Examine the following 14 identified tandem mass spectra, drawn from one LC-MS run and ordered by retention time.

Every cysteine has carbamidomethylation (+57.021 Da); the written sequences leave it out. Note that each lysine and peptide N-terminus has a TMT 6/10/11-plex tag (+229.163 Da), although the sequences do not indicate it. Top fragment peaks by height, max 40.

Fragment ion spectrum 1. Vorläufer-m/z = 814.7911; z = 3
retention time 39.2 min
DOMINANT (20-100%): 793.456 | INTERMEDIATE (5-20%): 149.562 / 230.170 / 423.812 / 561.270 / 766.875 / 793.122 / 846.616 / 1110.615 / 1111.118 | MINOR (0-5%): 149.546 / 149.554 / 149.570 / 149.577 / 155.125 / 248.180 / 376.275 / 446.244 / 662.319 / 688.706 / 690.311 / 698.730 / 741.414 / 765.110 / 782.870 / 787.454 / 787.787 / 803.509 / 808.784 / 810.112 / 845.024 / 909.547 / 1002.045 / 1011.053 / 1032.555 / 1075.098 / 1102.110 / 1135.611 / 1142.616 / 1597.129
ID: SEDEM(ox)KASEDLKK - 90%
Modifications: oxidation on M5; Precursor error: +0.8 ppm
Interpreted peaks: {"230.170": "intact tag", "376.275": "y1", "423.812": "y3++", "446.244": "b2", "561.270": "b3", "662.319": "a4", "690.311": "b4", "793.456": "parent-CH4SO+++", "803.509": "y8++", "808.784": "parent-H2O+++", "846.616": "y3"}

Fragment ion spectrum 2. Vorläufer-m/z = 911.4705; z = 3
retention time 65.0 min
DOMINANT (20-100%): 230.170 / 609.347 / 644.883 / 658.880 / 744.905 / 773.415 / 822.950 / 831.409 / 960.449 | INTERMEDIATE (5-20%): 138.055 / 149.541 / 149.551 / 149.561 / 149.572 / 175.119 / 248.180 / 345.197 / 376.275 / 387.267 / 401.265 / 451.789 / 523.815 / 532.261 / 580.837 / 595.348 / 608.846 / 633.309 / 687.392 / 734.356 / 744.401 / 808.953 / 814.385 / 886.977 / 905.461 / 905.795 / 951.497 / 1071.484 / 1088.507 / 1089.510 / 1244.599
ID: DKVTSGGGGVGDGVQEPTTGNWR - 99%
Modifications: only the fixed ones; Precursor error: -1.3 ppm; Protein match: Dynamin-1-like protein (A0A480YZG3)
Interpreted peaks: {"175.119": "y1", "230.170": "intact tag", "345.197": "b1", "401.265": "b3++", "451.789": "b4++", "523.815": "b6++", "532.261": "y4", "580.837": "b8++", "609.347": "b9++", "633.309": "y5", "658.880": "b10++", "687.392": "b11++", "734.356": "y6", "744.905": "b12++", "773.415": "b13++", "814.385": "y7-NH3", "822.950": "b14++", "831.409": "y7", "886.977": "b15++", "905.461": "parent-H2O+++", "905.795": "parent-NH3+++", "951.497": "b16++", "960.449": "y8", "1071.484": "y9-NH3", "1088.507": "y9", "1089.510": "y9 isotope", "1244.599": "y11"}

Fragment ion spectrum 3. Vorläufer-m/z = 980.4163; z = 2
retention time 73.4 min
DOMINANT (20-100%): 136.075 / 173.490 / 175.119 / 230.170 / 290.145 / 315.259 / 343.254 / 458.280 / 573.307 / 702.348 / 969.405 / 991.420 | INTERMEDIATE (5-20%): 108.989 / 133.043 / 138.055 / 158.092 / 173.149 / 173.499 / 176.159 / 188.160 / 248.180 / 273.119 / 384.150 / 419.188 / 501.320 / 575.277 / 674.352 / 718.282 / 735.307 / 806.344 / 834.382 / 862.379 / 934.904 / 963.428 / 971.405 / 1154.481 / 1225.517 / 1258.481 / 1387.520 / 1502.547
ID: LDDECEYACGVEDR - 99%
Modifications: only the fixed ones; Precursor error: -0.4 ppm
Interpreted peaks: {"133.043": "C(cam) immonium", "136.075": "Y immonium", "158.092": "y1-NH3", "175.119": "y1", "230.170": "intact tag", "273.119": "y2-NH3", "290.145": "y2", "315.259": "a1", "343.254": "b1", "419.188": "y3", "458.280": "b2", "573.307": "b3", "575.277": "y5", "674.352": "a4", "702.348": "b4", "718.282": "y6-NH3", "735.307": "y6", "806.344": "y7", "834.382": "a5", "862.379": "b5", "963.428": "a6", "969.405": "y8", "971.405": "parent-H2O++", "991.420": "b6", "1154.481": "b7", "1225.517": "b8", "1258.481": "y10", "1387.520": "y11", "1502.547": "y12"}

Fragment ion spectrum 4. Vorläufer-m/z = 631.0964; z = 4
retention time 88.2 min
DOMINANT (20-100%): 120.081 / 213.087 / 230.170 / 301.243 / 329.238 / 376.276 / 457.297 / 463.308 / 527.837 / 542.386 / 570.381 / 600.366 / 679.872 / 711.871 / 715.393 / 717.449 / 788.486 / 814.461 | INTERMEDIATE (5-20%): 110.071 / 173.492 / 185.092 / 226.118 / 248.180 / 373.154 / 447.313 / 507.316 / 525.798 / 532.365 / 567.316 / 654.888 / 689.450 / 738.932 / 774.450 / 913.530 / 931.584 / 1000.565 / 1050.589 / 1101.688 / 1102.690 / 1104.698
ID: VQIFAPDVPQM(ox)HVVDHSK - 99%
Modifications: oxidation on M11; Precursor error: +0.0 ppm
Interpreted peaks: {"110.071": "H immonium", "120.081": "F immonium", "185.092": "int PD-CO", "213.087": "int PD", "226.118": "int PQ", "230.170": "intact tag", "301.243": "a1", "329.238": "b1", "373.154": "int PQM(ox)", "376.276": "y1", "457.297": "b2", "463.308": "y2", "525.798": "y7++", "542.386": "a3", "570.381": "b3", "600.366": "y3", "679.872": "y10-CH4SO++", "689.450": "a4", "711.871": "y10++", "715.393": "y4", "717.449": "b4", "788.486": "b5", "814.461": "y5", "913.530": "y6", "1000.565": "b7", "1050.589": "y7"}

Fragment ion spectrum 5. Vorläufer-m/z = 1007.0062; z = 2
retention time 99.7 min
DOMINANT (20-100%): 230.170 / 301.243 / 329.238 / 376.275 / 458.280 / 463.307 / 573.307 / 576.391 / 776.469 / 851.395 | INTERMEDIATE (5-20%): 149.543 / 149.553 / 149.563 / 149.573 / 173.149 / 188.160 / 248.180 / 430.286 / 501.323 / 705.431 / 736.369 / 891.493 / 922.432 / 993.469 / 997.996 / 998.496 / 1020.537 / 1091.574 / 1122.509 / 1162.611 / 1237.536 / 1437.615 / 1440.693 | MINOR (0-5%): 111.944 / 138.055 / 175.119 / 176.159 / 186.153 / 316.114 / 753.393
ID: VEDYDAAEDAELSK - 99%
Modifications: only the fixed ones; Precursor error: -0.7 ppm
Interpreted peaks: {"230.170": "intact tag", "301.243": "a1", "316.114": "int AED", "329.238": "b1", "376.275": "y1", "430.286": "a2", "458.280": "b2", "463.307": "y2", "573.307": "b3", "576.391": "y3", "705.431": "y4", "736.369": "b4", "776.469": "y5", "851.395": "b5", "891.493": "y6", "922.432": "b6", "993.469": "b7", "997.996": "parent-H2O++", "998.496": "parent-NH3++", "1020.537": "y7", "1091.574": "y8", "1122.509": "b8", "1162.611": "y9", "1237.536": "b9", "1437.615": "b11", "1440.693": "y11"}

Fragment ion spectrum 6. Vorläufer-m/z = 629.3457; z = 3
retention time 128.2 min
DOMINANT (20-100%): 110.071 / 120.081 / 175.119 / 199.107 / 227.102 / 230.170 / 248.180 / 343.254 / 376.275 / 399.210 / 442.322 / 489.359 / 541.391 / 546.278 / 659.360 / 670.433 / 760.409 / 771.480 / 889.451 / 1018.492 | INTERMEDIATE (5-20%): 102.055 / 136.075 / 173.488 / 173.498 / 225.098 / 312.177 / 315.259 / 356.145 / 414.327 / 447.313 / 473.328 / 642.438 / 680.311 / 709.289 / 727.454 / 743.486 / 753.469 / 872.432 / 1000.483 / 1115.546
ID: LVVETPEETLFSHR - 99%
Modifications: only the fixed ones; Precursor error: +0.2 ppm; Protein match: Hyaluronan and proteoglycan link protein 3 (HAPLN3, A0A4X1U6R5)
Interpreted peaks: {"102.055": "E immonium", "110.071": "H immonium", "120.081": "F immonium", "175.119": "y1", "199.107": "int TP", "225.098": "int SH", "227.102": "int PE", "230.170": "intact tag", "312.177": "y2", "315.259": "a1", "343.254": "b1", "356.145": "int PEE", "399.210": "y3", "414.327": "a2", "442.322": "b2", "541.391": "b3", "546.278": "y4", "642.438": "a4", "659.360": "y5", "670.433": "b4", "743.486": "a5", "753.469": "b5-H2O", "760.409": "y6", "771.480": "b5", "872.432": "y7-NH3", "889.451": "y7", "1000.483": "y8-H2O", "1018.492": "y8", "1115.546": "y9"}

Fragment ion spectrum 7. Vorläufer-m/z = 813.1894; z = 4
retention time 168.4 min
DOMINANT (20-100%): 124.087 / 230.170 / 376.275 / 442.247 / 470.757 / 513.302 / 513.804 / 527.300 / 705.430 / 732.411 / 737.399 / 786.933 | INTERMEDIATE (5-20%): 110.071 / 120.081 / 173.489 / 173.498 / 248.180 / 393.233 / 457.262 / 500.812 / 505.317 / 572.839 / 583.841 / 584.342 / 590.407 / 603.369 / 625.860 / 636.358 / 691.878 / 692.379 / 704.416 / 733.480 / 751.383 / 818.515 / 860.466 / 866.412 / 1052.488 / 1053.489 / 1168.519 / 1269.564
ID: KVNAEGSVDDVFSQVCTHLDTLK - 90%
Modifications: only the fixed ones; Precursor error: -1.1 ppm
Interpreted peaks: {"110.071": "H immonium", "120.081": "F immonium", "230.170": "intact tag", "376.275": "y1", "500.812": "b5++", "572.839": "b7++", "590.407": "y3", "705.430": "y4", "737.399": "b10++", "786.933": "b11++", "818.515": "y5", "860.466": "b12++"}

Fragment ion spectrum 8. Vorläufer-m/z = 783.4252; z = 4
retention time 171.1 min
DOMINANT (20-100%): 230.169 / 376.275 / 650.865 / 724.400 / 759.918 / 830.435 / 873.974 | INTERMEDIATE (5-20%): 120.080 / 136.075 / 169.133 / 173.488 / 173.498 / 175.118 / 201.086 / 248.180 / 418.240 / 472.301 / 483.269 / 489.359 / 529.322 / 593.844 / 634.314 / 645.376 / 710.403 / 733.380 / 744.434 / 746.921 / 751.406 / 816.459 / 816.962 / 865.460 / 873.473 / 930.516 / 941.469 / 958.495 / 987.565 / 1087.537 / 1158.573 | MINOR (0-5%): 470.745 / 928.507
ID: QKEVNENFAIDLIAEQPVSEVGSR - 99%
Modifications: only the fixed ones; Precursor error: +0.2 ppm; Protein match: NADH dehydrogenase [ubiquinone] iron-sulfur protein 6, mitochondrial (NDUFS6, A0A4X1THU2)
Interpreted peaks: {"120.080": "F immonium", "175.118": "y1", "201.086": "int AE", "230.169": "intact tag", "418.240": "y4", "470.745": "y9-H2O++", "472.301": "b4++", "529.322": "b5++", "593.844": "b6++", "634.314": "y6", "650.865": "b7++", "724.400": "b8++", "733.380": "y7", "751.406": "b9-NH3++", "759.918": "b9++", "816.459": "b10++", "816.962": "b10++ isotope", "830.435": "y8", "865.460": "b11-NH3++", "873.974": "b11++", "930.516": "b12++", "941.469": "y9-NH3", "958.495": "y9", "1087.537": "y10", "1158.573": "y11"}

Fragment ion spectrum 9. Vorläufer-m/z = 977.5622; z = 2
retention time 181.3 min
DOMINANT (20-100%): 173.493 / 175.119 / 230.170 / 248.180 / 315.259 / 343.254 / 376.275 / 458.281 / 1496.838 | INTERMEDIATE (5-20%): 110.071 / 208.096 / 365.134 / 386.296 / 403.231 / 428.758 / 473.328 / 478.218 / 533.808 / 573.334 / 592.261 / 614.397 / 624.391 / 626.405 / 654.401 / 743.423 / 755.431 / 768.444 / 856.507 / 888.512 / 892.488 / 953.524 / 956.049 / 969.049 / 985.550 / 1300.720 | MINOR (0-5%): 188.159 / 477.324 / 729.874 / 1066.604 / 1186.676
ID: IDPVNGQITTIAVLDR - 99%
Modifications: only the fixed ones; Precursor error: +0.0 ppm
Interpreted peaks: {"175.119": "y1", "230.170": "intact tag", "315.259": "a1", "343.254": "b1", "403.231": "y3", "458.281": "b2", "573.334": "y5", "626.405": "a4", "654.401": "b4", "768.444": "b5", "888.512": "y8", "953.524": "b7", "969.049": "parent-NH3++", "1066.604": "b8", "1186.676": "y11", "1300.720": "y12", "1496.838": "y14"}
Probable co-eluting peptide: LNATNIELATVQPGQNFHMFTK (3+, m/z 978.20): y1 376.275, y2 477.324, y3 624.391, b5 743.423, y4 755.431, b6 856.507, y5 892.488, b7 985.550

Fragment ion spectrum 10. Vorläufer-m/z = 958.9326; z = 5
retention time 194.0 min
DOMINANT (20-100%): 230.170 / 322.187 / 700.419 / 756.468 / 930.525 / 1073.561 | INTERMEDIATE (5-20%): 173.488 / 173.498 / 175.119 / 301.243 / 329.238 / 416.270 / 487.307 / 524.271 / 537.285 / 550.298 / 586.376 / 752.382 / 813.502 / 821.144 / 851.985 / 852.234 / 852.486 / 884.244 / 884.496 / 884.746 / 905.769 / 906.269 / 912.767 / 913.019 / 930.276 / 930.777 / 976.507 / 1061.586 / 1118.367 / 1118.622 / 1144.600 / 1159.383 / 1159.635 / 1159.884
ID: VSAVNIVGQGKPSFCTKPITCKDELAPPTLDLDFR - 90%
Modifications: only the fixed ones; Precursor error: -1.2 ppm
Interpreted peaks: {"175.119": "y1", "230.170": "intact tag", "301.243": "a1", "322.187": "y2", "329.238": "b1", "416.270": "b2", "487.307": "b3", "524.271": "int PPTLD", "537.285": "y9++", "550.298": "y4", "586.376": "b4", "700.419": "b5", "756.468": "b11++", "813.502": "b6", "821.144": "b17+++", "976.507": "y8", "1073.561": "y9", "1144.600": "y10"}

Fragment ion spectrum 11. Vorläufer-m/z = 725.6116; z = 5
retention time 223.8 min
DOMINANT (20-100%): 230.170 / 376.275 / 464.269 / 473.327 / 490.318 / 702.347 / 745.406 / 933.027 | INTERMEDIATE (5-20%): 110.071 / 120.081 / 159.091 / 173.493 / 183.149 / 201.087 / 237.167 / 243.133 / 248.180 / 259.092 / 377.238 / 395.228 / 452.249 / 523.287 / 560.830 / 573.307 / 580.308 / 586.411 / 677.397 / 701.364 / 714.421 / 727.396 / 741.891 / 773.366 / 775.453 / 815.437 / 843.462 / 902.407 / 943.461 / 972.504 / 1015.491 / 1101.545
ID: FSPPSPPGKPVVTDITENAATVSWTLPK - 90%
Modifications: only the fixed ones; Precursor error: -0.1 ppm
Interpreted peaks: {"120.081": "F immonium", "159.091": "W immonium", "230.170": "intact tag", "237.167": "y2++", "376.275": "y1", "377.238": "b1", "464.269": "b2", "473.327": "y2", "586.411": "y3", "677.397": "b9++", "727.396": "b5-H2O", "745.406": "b5", "775.453": "b11++", "815.437": "y13-NH3++", "933.027": "b14++"}
Probable co-eluting peptide: DLNELQTLIEAHFENR (3+, m/z 724.38): b4 701.364, y6 773.366, y7 902.407, y8 1015.491

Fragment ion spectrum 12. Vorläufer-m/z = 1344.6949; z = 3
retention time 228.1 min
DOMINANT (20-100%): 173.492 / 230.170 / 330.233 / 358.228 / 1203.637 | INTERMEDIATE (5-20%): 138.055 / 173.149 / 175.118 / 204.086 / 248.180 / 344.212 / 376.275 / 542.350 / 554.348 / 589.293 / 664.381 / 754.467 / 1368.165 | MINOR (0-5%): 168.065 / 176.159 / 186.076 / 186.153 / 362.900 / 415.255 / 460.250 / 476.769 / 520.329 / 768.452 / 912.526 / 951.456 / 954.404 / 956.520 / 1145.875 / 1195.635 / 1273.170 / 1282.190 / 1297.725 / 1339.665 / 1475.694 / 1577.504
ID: QPVTVSELVDSGILRPSTVNELESGQISYDEVGER - 90%
Modifications: only the fixed ones; Precursor error: +2.3 ppm
Interpreted peaks: {"175.118": "y1", "230.170": "intact tag", "330.233": "a1", "358.228": "b1", "460.250": "y4", "554.348": "b3", "589.293": "y5", "754.467": "b5", "912.526": "b15++", "954.404": "y8", "1297.725": "b10", "1368.165": "y25++"}

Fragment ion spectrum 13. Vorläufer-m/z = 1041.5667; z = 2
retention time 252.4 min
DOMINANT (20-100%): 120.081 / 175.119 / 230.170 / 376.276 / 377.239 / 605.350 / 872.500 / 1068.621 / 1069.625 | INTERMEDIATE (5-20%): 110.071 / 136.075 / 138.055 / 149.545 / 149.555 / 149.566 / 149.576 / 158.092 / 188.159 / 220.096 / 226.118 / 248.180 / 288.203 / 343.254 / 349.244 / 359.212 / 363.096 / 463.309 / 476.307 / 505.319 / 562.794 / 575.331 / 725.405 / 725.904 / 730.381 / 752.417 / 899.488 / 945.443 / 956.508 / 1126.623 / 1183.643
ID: FVEFFGPGVAQLSIADR - 90%
Modifications: only the fixed ones; Precursor error: +1.9 ppm; Protein match: Cytoplasmic aconitate hydratase (ACO1, A0A0B8RTY4)
Interpreted peaks: {"120.081": "F immonium", "158.092": "y1-NH3", "175.119": "y1", "230.170": "intact tag", "349.244": "a1", "377.239": "b1", "476.307": "b2", "605.350": "b3", "730.381": "y14-H2O++", "752.417": "b4", "899.488": "b5", "956.508": "b6", "1126.623": "y11", "1183.643": "y12"}

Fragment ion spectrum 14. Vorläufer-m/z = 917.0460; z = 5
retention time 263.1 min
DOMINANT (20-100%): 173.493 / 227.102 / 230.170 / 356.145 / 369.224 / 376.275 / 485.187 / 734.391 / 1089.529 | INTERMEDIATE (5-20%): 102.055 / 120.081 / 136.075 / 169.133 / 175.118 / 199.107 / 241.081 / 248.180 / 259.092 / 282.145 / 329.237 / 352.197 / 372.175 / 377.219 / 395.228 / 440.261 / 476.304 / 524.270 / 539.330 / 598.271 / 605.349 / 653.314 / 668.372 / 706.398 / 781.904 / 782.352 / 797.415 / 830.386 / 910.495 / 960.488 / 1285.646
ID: VFEEPEEPVPEEEIPEEPPSIEEEPPSIEEIEEVAPPR - 90%
Modifications: only the fixed ones; Precursor error: -0.3 ppm; Protein match: Titin (A0A480SN35)
Interpreted peaks: {"102.055": "E immonium", "120.081": "F immonium", "175.118": "y1", "230.170": "intact tag", "282.145": "int PPS", "329.237": "b1", "352.197": "y3-NH3", "356.145": "int EEP", "369.224": "y3", "372.175": "int EEI", "395.228": "int PPSI", "440.261": "y4", "476.304": "b2", "485.187": "int EEPE", "524.270": "int PPSIE", "539.330": "y5", "598.271": "int PEEEI", "605.349": "b3", "653.314": "int PPSIEE", "668.372": "y6", "706.398": "a4", "734.391": "b4", "781.904": "y14++", "797.415": "y7", "910.495": "y8", "960.488": "b6", "1089.529": "b7", "1285.646": "b9"}

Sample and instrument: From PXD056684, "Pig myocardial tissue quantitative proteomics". The sample material stems from Sus scrofa domesticus. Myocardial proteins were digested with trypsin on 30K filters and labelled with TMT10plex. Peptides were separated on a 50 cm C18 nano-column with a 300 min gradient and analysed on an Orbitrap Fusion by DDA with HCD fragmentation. Sample conditions: strain: Large White; material: myocardial tissue. Protease: trypsin. The peptide ions were fragmented by HCD; the mass spectrometer was Orbitrap Fusion.